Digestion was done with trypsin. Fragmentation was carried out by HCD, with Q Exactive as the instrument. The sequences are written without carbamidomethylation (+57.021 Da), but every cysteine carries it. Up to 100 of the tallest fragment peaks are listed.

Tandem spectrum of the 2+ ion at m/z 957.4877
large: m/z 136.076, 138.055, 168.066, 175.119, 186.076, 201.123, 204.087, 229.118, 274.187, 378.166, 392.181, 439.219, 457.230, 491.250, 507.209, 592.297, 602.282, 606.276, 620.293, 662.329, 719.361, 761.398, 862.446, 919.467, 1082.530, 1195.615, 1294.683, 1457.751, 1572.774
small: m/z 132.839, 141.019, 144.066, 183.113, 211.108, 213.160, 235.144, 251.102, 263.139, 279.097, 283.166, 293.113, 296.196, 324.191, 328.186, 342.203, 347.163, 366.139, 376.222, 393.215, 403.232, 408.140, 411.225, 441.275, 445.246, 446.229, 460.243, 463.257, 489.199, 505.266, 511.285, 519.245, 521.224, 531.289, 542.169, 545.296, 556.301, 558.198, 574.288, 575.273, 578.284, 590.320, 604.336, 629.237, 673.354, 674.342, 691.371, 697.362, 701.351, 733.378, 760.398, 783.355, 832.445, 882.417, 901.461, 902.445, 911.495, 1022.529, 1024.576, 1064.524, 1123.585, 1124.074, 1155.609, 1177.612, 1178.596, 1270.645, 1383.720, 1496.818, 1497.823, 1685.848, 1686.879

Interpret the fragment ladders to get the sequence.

Neutral mass 1912.961 Da (precursor m/z 957.4877, 2+).

y ladder, starting at 19.018 for water plus a proton, read from the C-terminus:
y1 175.119: +156.101 = R
y2 274.187: +99.068 = V
y3 403.232: +129.045 = E
y4 531.289: +128.057 = Q
y5 662.329: +131.040 = M
y6 761.398: +99.069 = V
y7 862.446: +101.048 = T
y8 919.467: +57.021 = G
y9 1082.530: +163.063 = Y
y10 1195.615: +113.085 = L/I
y11 1294.683: +99.068 = V
y12 1457.751: +163.068 = Y
y13 1572.774: +115.023 = D
y14 1685.848: +113.074 = L/I
From the final y ion to the whole peptide (MH+): 228.12 = a gap consistent with D + L/I, or E + V

We read the b series from the N-terminus, starting from a proton (1.007):
b2 229.118: +228.111 = a gap consistent with D + L/I, or E + V, or M + P
b3 342.203: +113.085 = L/I
b4 457.230: +115.027 = D
b5 620.293: +163.063 = Y
b6 719.361: +99.068 = V
b7 832.445: +113.084 = L/I

These singly charged ions give only part of the sequence: {228.111}LDYVLYGTVMQEVR. L stands for leucine or isoleucine, which have the same mass.

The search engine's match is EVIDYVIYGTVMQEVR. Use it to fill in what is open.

EV accounts for the 228.111 gap (calc. 228.111).
Whole peptide: calculated 1912.960 Da, measured 1912.961.

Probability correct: 99%
Interpreted peaks: y9 (1082.530) | y10 (1195.615) | y8 (919.467) | b2 (229.118) | y11 (1294.683) | b5 (620.293) | a2 (201.123) | b4 (457.230) | b4-H2O (439.219) | b6 (719.361) | IDY internal (392.181) | VIDY internal (491.250) | y5 (662.329) | y7 (862.446) | y6 (761.398) | DYV internal (378.166) | y13 (1572.774) | y2 (274.187) | y1 (175.119) | imm. Y (136.076) | b5-H2O (602.282) | y12 (1457.751) | a5 (592.297) | DY internal (279.097) | y4 (531.289) | b3 (342.203) | VID internal (328.186) | b3-H2O (324.191) | b2-H2O (211.108) | y3 (403.232) | b6-H2O (701.351) | YV internal (263.139) | a6 (691.371) | b7 (832.445) | y9-H2O (1064.524) | DY-CO internal (251.102) | YV-CO internal (235.144) | y10-NH3 (1178.596) | y8-NH3 (902.445) | y8-H2O (901.461) | y14 (1685.848) | VI internal (213.160) | y10-H2O (1177.612) | YVI internal (376.222)